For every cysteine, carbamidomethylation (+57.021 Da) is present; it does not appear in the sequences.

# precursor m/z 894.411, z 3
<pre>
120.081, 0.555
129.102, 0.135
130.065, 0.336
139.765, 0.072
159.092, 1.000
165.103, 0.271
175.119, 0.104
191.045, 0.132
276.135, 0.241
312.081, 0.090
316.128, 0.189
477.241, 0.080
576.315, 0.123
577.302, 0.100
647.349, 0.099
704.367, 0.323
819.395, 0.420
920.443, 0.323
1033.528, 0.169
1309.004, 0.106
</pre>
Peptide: FQTNSNANNDNLWELTN(deam)GAVTNSR
Confidence: high
Close rivals: n/a
Monoisotopic mass: 2680.2113 Da
Share of listed intensity explained: 74%
Bond coverage: 9 of 23
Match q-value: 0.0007
Organism: Cupriavidus necator
Stretches of unproven order: F1-Q2, T3-E14, T21-S23
Identified fragments:
- imm(F), 120.081
- imm(W), 159.092
- y1, 175.119
- b2, 276.135
- int WE, 316.128
- y4, 477.241
- y5, 576.315
- y6, 647.349
- y7, 704.367
- y8, 819.395
- y9, 920.443
- y10, 1033.528

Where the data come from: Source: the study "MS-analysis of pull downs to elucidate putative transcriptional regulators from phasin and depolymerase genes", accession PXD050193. Source organism: Cupriavidus necator H16. Experimental condition: strain: Re2058/pCB113 (derived from H16); material: promoter pull-down eluate from crude protein extract; medium: mineral salts medium with canola oil and urea; treatment: promoter DNA pull-down. Proteins were subjected to digestion with trypsin. The spectra were recorded on Q Exactive HF. Charge deconvolution was applied to those fragments whose charge was readable.